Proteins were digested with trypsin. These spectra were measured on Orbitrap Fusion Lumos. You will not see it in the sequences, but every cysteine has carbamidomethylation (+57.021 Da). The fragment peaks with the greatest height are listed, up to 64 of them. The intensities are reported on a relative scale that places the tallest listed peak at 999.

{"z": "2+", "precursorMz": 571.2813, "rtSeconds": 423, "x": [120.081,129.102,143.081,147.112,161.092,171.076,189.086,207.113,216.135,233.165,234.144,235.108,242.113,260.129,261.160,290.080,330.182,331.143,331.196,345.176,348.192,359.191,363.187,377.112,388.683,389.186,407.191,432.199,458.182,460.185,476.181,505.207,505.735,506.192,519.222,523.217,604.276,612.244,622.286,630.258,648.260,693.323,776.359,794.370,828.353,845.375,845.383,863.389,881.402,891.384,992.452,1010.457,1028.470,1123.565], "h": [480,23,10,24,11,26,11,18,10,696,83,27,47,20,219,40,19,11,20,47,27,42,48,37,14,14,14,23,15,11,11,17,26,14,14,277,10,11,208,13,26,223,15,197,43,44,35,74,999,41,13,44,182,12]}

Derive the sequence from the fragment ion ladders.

Since the precursor at m/z 571.2813 has charge 2+, its neutral mass is 1140.548 Da.

y-ion ladder, read starting at the C-terminus, from H2O plus a proton (19.018):
y1 147.112: +128.094 = K
y2 234.144: +87.032 = S
y3 363.187: +129.043 = E
y4 523.217: +160.030 = C(+57.02)
y5 622.286: +99.069 = V
y6 693.323: +71.037 = A
y7 794.370: +101.047 = T
y8 881.402: +87.032 = S
y9 1028.470: +147.068 = F
Gap from the last y ion to MH+: 113.09 = L/I

b fragments, read from the N-terminus, starting with one proton (1.007):
b2 261.160: +260.153 = possibly F + L/I (order not shown)
b3 348.192: +87.032 = S

The matched peptide is LFSTAVCESK, calculated mass 1140.549 Da. These steps cannot tell L from I.

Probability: 0.99
Labelled peaks: 120.081 (imm(F)); 129.102 (y_1-H2O); 147.112 (y_1); 161.092 (int. ST-CO); 171.076 (int. ST-H2O); 189.086 (int. ST); 207.113 (int. FS-CO); 216.135 (y_2-H2O); 233.165 (a_2); 234.144 (y_2); 235.108 (int. FS); 261.160 (b_2); 290.080 (int. CE); 330.182 (b_3-H2O); 331.143 (int. AVC); 345.176 (y_3-H2O); 348.192 (b_3); 359.191 (int. STAV); 363.187 (y_3); 377.112 (int. CES); 388.683 (y_7-H2O^2+); 389.186 (y_7-H2O^2+ iso1); 407.191 (int. FSTA); 432.199 (y_8-H2O^2+); 460.185 (int. AVCE); 476.181 (int. VCES); 505.207 (y_4-H2O); 505.735 (y_9-H2O^2+); 506.192 (y_4-NH3); 523.217 (y_4); 604.276 (y_5-H2O); 622.286 (y_5); 693.323 (y_6); 776.359 (y_7-H2O); 794.370 (y_7); 863.389 (y_8-H2O); 881.402 (y_8); 1010.457 (y_9-H2O); 1028.470 (y_9)